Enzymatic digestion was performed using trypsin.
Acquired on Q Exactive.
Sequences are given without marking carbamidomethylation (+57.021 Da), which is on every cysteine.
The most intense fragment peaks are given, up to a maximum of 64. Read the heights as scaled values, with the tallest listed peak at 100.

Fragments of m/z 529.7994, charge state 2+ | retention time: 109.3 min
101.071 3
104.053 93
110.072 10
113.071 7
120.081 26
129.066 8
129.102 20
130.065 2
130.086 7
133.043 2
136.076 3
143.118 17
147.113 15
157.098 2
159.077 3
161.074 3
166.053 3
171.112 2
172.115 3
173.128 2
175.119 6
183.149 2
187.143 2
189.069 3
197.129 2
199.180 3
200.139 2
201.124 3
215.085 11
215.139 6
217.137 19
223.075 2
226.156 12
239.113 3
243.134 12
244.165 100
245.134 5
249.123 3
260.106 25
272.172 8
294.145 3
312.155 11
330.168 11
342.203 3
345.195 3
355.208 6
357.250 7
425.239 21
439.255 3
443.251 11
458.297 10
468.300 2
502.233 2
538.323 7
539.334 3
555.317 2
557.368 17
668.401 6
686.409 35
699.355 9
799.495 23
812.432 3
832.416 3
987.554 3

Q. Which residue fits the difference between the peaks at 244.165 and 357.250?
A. gap=113.085; residue=leucine or isoleucine (L/I); residue mass=113.084

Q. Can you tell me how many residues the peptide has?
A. Residues: 10.

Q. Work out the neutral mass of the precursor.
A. From (m/z − 1.00728) × 2 we get 1057.584 Da.

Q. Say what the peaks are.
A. {"147.113": "y1", "244.165": "y2", "357.250": "y3", "458.297": "y4", "557.368": "y5", "686.409": "y6", "799.495": "y7", "987.554": "y9", "129.066": "b2", "260.106": "b3", "502.233": "b5", "129.102": "y1-H2O", "130.086": "y1-NH3", "226.156": "y2-H2O", "668.401": "y6-H2O", "101.071": "a2", "161.074": "int(GM-CO)", "173.128": "int(VT-CO)", "187.143": "int(TI-CO)", "189.069": "int(GM)", "197.129": "int(TI-H2O)", "201.124": "int(VT)", "215.139": "int(TI)", "217.137": "int(ML-CO)", "243.134": "int(LE)", "245.134": "int(ML)", "312.155": "int(EVT-H2O)", "330.168": "int(EVT)", "342.203": "int(LEV)", "443.251": "int(LEVT)", "104.053": "imm(M)"}

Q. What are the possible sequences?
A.
1. AGMLEVTIPK: 99%

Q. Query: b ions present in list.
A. b2, b3 and b5.

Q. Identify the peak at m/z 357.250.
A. The annotation at m/z 357.250 is y3, which stands for the last 3 residues (IPK), charge 1+.

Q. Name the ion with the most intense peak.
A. The peak at m/z 244.165 comes from y2, that is, the last 2 residues (PK), charge 1+.